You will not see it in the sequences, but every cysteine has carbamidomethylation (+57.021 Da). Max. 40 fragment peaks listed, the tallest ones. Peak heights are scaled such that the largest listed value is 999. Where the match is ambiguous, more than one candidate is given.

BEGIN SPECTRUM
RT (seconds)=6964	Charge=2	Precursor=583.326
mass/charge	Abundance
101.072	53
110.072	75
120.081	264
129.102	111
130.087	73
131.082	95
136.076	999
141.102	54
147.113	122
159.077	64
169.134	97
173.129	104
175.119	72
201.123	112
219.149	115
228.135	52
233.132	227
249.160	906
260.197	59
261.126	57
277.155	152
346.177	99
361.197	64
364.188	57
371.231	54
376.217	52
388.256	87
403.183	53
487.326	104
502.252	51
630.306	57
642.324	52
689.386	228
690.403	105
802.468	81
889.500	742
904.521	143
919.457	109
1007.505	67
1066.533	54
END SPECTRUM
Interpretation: YISISDVQIK [very strong]
Mods: none
Calculated mass: 1164.6390 Da
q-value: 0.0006
Protein match: Striatin interacting protein 2 (STRIP2, A0A8V0XUS8)
Location: 466-475
Protein's organism: Gallus gallus
Observed mass: 1164.637 Da
Stretches of unproven order: Y1-I2, S5-D6
Fragment annotation:
101.072  immonium Q
129.102  y1-H2O
130.087  y1-NH3
136.076  immonium Y
147.113  y1
173.129  IS-CO internal
201.123  IS internal
228.135  VQ internal
249.160  a2
260.197  y2
277.155  b2
346.177  b3-H2O
364.188  b3
371.231  y3-NH3
388.256  y3
403.183  SISD internal
487.326  y4
689.386  y6
802.468  y7
889.500  y8

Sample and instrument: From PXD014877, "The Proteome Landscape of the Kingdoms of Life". The sample: organism: Gallus gallus; fraction: high-pH fraction 7. Protease: trypsin. Fragmentation was carried out by HCD, with Q Exactive as the instrument.